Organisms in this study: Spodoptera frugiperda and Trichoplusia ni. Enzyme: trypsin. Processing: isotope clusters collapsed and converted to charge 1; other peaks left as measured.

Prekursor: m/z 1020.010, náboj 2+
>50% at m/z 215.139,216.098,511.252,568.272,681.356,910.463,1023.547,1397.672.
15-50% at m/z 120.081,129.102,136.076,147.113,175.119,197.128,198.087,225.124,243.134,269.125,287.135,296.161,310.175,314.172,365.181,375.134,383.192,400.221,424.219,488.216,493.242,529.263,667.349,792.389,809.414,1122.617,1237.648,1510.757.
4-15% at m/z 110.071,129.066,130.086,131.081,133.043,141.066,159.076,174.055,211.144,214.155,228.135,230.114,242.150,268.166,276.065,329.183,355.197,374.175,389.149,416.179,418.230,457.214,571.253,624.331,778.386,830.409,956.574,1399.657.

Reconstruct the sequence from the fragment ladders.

The precursor is at m/z 1020.010, its charge is 2+, and its neutral mass is 2038.005 Da.

The y-ion series, read from the C-terminus, with a start of 19.018 (water plus a proton):
y1 147.113: +128.095 = K
y2 310.175: +163.062 = Y
y3 424.219: +114.044 = N
y4 511.252: +87.033 = S
y5 568.272: +57.020 = G
y6 681.356: +113.084 = L/I
y7 809.414: +128.058 = Q
y8 910.463: +101.049 = T
y9 1023.547: +113.084 = L/I
y10 1122.617: +99.070 = V
y11 1237.648: +115.031 = D
y12 1397.672: +160.024 = C(+57.02)
y13 1510.757: +113.085 = L/I
The whole peptide (MH+) lies 528.26 above the last y ion, matching a gap, not read here

b ladder, read from the N-terminal end, beginning with a proton (1.007):
b2 243.134: +242.127 = a gap, perhaps E + L/I, or K + N
b3 314.172: +71.038 = A
b5 529.263: +215.091 = a gap, perhaps N + T, or Q + S

These singly charged ions give only part of the sequence: <242.127>A<215.091>LC(+57.02)DVLTQLGSNYK. Mass does not tell L from I, so L stands for either.

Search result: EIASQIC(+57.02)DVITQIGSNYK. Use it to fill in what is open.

The gap of 242.127 is EI, calculated 242.127.
The gap of 215.091 is SQ, calculated 215.091.
Peptide mass: 2038.004 Da (calculated).

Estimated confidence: 99%
Ion assignments: {"y1-H2O": 129.102, "y1-NH3": 130.086, "int(AS-CO)": 131.081, "imm C(cam)": 133.043, "imm Y": 136.076, "int(AS-H2O)": 141.066, "y1": 147.113, "int(AS)": 159.076, "int(SQ-H2O)": 198.087, "int(QI-CO)": 214.155, "a2": 215.139, "int(SQ)": 216.098, "b2-H2O": 225.124, "int(TQ)": 230.114, "int(QI)": 242.150, "b2": 243.134, "int(ASQ-H2O)": 269.125, "int(C(+57.02)D)": 276.065, "int(ASQ)": 287.135, "b3-H2O": 296.161, "y2": 310.175, "b3": 314.172, "int(SQI)": 329.183, "int(C(+57.02)DV)": 375.134, "b4-H2O": 383.192, "int(IC(+57.02)D)": 389.149, "int(IASQ)": 400.221, "y3": 424.219, "int(IC(+57.02)DV)": 488.216, "y4-H2O": 493.242, "y4": 511.252, "b5": 529.263, "y5": 568.272, "b6-H2O": 624.331, "y6": 681.356, "y7-NH3": 792.389, "y7": 809.414, "y8": 910.463, "y9": 1023.547, "y10": 1122.617, "y11": 1237.648, "y12": 1397.672, "y13": 1510.757}